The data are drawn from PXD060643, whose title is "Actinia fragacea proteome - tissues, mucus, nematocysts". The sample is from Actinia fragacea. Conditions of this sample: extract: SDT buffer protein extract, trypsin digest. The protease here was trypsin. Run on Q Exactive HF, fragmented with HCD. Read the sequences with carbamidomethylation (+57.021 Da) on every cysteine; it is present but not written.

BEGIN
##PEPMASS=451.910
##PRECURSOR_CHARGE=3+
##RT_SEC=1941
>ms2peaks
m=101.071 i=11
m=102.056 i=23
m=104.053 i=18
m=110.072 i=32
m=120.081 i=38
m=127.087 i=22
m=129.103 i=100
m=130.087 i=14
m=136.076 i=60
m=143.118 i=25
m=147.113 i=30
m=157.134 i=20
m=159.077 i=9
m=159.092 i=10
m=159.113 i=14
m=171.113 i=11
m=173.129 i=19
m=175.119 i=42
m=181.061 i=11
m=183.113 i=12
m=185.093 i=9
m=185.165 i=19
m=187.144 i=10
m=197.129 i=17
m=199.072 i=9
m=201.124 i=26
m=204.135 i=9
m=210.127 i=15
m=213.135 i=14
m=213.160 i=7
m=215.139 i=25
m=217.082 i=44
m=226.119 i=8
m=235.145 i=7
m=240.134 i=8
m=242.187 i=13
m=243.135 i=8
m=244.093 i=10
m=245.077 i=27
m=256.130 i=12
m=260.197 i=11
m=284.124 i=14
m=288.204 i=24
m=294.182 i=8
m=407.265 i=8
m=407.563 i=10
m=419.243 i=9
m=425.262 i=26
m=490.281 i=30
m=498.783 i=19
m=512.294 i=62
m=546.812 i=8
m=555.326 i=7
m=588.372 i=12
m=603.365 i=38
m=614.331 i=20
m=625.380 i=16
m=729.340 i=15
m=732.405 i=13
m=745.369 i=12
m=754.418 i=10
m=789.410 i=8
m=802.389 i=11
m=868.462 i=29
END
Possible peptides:
1) DELKNELSHLR (almost certain)
Mods: none | Chemical formula: C57H96N18O20 | Bonds covered: 9 of 10 | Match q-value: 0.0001 | Precursor neutral mass: 1352.708 Da | Specificity: one end was not made by the enzyme
Fragment matches: y4 (512.294), a2 (217.082), y1 (175.119), Imm-H (110.072), y7 (868.462), b2 (245.077), y3 (425.262), y2 (288.204), Imm-E (102.056), y8^2+ (498.783), y5 (625.380), b6 (729.340), y3^2+ (213.135), y6 (754.418), y9-NH3^2+ (546.812), y9^2+ (555.326)